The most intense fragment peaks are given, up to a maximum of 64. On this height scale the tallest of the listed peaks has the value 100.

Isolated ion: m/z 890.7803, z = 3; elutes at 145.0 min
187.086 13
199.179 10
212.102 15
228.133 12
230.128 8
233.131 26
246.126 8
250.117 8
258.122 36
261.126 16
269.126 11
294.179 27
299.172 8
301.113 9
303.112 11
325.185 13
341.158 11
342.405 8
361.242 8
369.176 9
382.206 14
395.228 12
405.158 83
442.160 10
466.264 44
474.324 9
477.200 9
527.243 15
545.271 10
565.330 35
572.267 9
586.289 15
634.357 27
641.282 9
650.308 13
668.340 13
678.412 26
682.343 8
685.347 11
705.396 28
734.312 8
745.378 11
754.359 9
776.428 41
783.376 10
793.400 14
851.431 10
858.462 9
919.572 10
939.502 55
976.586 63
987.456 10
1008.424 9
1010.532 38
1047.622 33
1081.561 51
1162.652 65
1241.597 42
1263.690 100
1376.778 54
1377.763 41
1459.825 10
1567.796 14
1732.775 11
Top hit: GTDNALLSLYGPNLC[Carbamidomethyl]AAYAAC[Carbamidomethyl]LLTK [0.90]
Theoretical neutral mass: 2669.3193 Da; Share of listed intensity explained: 29%; Bond coverage: 11 of 24; Neutral mass: 2669.319 Da; Residues the ladder does not order: G1-L6, S8-L14, L23-K25
Labelled peaks:
187.086 13 none
199.179 10 none
212.102 15 none
228.133 12 none
230.128 8 none
233.131 26 none
246.126 8 none
250.117 8 none
258.122 36 none
261.126 16 none
269.126 11 internal GPN
294.179 27 none
299.172 8 internal NAL
301.113 9 internal DNA
303.112 11 internal C[Carbamidomethyl]AA
325.185 13 internal PNL
341.158 11 none
342.405 8 none
361.242 8 y3
369.176 9 none
382.206 14 internal GPNL
395.228 12 none
405.158 83 none
442.160 10 b5-17
466.264 44 none
474.324 9 y4
477.200 9 none
527.243 15 none
545.271 10 none
565.330 35 none
572.267 9 b6
586.289 15 none
634.357 27 y5
641.282 9 none
650.308 13 none
668.340 13 none
678.412 26 none
682.343 8 none
685.347 11 b7
705.396 28 y6
734.312 8 none
745.378 11 none
754.359 9 b8-18
776.428 41 y7
783.376 10 none
793.400 14 none
851.431 10 none
858.462 9 none
919.572 10 none
939.502 55 y8
976.586 63 none
987.456 10 none
1008.424 9 none
1010.532 38 y9
1047.622 33 none
1081.561 51 y10
1162.652 65 none
1241.597 42 y11
1263.690 100 none
1376.778 54 none
1377.763 41 none
1459.825 10 none
1567.796 14 none
1732.775 11 none

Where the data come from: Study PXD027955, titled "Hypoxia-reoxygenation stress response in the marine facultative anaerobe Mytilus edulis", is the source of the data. Sample from Mytilus edulis. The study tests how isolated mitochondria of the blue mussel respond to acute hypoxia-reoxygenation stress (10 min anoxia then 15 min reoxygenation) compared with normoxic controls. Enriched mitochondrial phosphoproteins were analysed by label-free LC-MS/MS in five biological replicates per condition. Digestive gland mitochondria; Pro-Q Diamond phosphoprotein enrichment; short SDS-PAGE, in-gel reduction, alkylation, trypsin digestion, StageTip cleanup; nano-LC reversed phase ESI-MS/MS on Q Exactive Plus, label-free. Recorded for this sample: material: digestive gland mitochondria; extract: phosphoprotein enrichment; treatment: normoxic control. The protease here was trypsin.